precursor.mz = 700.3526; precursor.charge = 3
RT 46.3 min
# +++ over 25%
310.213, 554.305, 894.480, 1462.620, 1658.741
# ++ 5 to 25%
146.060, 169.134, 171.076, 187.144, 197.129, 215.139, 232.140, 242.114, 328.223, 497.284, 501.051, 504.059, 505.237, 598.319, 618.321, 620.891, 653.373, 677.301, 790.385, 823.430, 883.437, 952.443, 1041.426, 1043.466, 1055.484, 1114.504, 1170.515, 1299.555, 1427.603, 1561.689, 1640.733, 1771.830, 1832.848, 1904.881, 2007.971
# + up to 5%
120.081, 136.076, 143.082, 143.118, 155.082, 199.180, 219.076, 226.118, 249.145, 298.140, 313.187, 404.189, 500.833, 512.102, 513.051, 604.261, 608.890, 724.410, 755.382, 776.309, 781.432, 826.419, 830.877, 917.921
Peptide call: ITVIPIYEDGDGAHLTGN[Deamidated]GR
Match confidence: 55%
Not ruled out: ITIVPIYEDGDGAHLTGN[Deamidated]GR, 40%
Identified fragments for the first candidate:
ion	m/z
imm(Y)	136.076
a2	187.144
b2-H2O	197.129
b2	215.139
y2	232.140
VIP internal	310.213
y4	404.189
y5	505.237
y6	618.321
y7	755.382
y8	826.419
y9	883.437
y11	1055.484
y12	1170.515
y13	1299.555
y14	1462.620

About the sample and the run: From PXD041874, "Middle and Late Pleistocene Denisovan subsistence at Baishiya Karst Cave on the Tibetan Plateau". Recorded for this sample: material: bone; setting: modern reference specimen. The proteins were cleaved with trypsin. Instrument | Orbitrap Exploris 480.